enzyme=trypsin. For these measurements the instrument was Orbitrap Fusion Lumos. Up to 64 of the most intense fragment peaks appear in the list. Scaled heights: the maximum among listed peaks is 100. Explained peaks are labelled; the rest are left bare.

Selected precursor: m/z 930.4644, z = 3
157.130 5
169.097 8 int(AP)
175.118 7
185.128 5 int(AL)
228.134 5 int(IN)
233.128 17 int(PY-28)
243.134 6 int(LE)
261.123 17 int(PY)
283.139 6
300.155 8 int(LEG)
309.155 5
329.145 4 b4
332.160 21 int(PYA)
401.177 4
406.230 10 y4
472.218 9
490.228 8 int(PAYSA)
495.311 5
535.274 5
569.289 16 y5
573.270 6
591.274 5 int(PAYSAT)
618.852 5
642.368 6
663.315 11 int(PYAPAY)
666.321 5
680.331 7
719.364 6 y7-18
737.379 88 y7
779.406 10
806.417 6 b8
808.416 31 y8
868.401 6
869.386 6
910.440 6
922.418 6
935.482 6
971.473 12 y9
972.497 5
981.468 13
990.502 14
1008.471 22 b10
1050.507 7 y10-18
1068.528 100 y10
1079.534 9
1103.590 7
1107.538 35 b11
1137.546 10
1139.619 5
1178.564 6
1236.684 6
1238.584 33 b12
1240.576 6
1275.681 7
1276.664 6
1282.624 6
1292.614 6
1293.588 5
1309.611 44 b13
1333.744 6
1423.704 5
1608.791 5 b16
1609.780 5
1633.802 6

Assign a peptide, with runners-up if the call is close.
GDGVIINHSDVMALEGLPYAPAYSATK
Chance of being right: 0.99

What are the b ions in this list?
b4, b8, b10, b11, b12, b13 and b16.

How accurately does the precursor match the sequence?
The computed m/z is 930.4653; the error is therefore -1.0 ppm.

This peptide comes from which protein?
15-hydroxyprostaglandin dehydrogenase (g.22184, A0A1B6EI92, Cuerna arida), residues 113 to 139 (not unique: other genes encoding it, 1).